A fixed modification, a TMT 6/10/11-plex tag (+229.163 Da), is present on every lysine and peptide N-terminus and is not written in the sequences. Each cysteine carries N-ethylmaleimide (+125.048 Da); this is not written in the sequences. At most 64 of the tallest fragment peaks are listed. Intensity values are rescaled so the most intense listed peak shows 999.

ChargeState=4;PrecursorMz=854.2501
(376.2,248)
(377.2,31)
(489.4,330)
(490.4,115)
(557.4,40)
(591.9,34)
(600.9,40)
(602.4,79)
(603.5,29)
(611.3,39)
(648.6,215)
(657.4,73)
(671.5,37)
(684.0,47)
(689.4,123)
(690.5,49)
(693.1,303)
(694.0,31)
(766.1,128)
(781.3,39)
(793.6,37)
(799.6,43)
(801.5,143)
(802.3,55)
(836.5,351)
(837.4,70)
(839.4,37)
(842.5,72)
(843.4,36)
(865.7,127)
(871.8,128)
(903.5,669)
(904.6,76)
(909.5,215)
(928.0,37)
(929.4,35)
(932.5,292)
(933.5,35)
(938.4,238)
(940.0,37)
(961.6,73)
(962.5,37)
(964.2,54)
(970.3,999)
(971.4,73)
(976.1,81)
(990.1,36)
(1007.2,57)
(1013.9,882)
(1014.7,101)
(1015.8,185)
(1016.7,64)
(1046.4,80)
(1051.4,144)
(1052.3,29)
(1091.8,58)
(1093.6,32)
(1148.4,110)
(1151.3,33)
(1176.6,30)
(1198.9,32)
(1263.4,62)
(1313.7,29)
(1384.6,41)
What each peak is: y1 = 376.2, y1 M+1 = 377.2, y2 = 489.4, y2 M+1 = 490.4, y3 = 602.4, y3 M+1 = 603.5, y4 = 689.4, y4 M+1 = 690.5, b12^2 = 693.1, y12^2 = 909.5, b7 = 929.4, y14^2 = 1015.8, y15^2 = 1051.4, b17^2 = 1091.8, b18^2 = 1148.4, y17^2 = 1151.3, b19^2 = 1198.9, b20^2 = 1263.4, b11 = 1313.7, b12 = 1384.6
Candidate: ALPSSEDLASLAPDLDKITESLSLLK
ID confidence: high
Formula: C144[13C]12H264N31[15N]3O49
Theoretical neutral mass: 3412.9525 Da
Precursor mass error: +5.5 ppm
Matched intensity: 28%
Measured neutral mass: 3412.971 Da

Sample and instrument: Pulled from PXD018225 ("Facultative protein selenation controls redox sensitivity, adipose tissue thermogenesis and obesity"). Organism(s): Mus musculus. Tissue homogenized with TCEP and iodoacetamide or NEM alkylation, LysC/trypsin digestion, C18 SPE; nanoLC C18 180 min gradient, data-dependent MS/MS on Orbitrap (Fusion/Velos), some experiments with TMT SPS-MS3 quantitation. For digestion, trypsin was used. The spectra come from LTQ Orbitrap Velos, and fragmentation was by CID. Fragment m/z values are accurate only to about 0.5.